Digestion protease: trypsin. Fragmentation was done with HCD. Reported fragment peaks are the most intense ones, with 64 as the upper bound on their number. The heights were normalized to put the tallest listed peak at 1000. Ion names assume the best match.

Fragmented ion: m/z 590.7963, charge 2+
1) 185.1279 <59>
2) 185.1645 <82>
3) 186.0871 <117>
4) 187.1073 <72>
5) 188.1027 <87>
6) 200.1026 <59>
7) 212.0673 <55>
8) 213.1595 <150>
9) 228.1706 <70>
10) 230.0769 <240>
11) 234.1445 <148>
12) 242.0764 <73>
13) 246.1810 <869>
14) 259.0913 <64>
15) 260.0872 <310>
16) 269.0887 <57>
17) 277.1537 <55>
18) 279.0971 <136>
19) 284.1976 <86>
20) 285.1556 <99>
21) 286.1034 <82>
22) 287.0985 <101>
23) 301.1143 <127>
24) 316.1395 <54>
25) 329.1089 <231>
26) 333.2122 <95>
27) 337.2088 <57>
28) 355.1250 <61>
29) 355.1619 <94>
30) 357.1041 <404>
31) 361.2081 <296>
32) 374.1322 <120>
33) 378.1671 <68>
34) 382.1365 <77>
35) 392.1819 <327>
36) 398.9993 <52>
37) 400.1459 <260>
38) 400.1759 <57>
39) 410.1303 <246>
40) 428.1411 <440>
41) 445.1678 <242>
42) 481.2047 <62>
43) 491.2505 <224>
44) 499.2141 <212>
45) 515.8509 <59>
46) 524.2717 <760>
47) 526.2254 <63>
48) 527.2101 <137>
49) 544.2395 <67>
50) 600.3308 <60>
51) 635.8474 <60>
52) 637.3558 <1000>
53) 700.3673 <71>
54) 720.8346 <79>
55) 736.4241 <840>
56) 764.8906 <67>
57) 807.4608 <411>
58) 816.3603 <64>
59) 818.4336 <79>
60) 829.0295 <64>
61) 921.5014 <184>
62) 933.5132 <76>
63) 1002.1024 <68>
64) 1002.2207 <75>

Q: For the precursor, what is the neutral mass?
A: Take the m/z, subtract 1.00728, multiply what remains by 2, and you get 1179.578 Da.

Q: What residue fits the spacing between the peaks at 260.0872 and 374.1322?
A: The spacing of 114.0450 matches asparagine (N), whose residue mass is 114.0429.

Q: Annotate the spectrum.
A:
185.1645: internal VI-CO
186.0871: internal NA
213.1595: internal VI
228.1706: y2-H2O
230.0769: internal DN
242.0764: b3-H2O
246.1810: y2
260.0872: b3
277.1537: internal IY
279.0971: internal YD
284.1976: internal AVI
285.1556: internal NAV
287.0985: internal GDN
301.1143: internal DNA
357.1041: b4-NH3
361.2081: y3
374.1322: b4
378.1671: internal YDV
392.1819: internal IYD
428.1411: b5-NH3
445.1678: b5
491.2505: internal VIYD
524.2717: y4
526.2254: b6-H2O
527.2101: b6-NH3
544.2395: b6
637.3558: y5
736.4241: y6
807.4608: y7
921.5014: y8

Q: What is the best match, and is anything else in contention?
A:
1) SGDNAVIYDVK, 99%

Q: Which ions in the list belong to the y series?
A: y2, y3, y4, y5, y6, y7 and y8.

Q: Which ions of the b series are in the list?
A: b3, b4, b5 and b6.

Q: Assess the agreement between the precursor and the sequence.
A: The mass error is +0.7 ppm, as the calculated m/z is 590.7959.

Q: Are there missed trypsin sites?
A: No.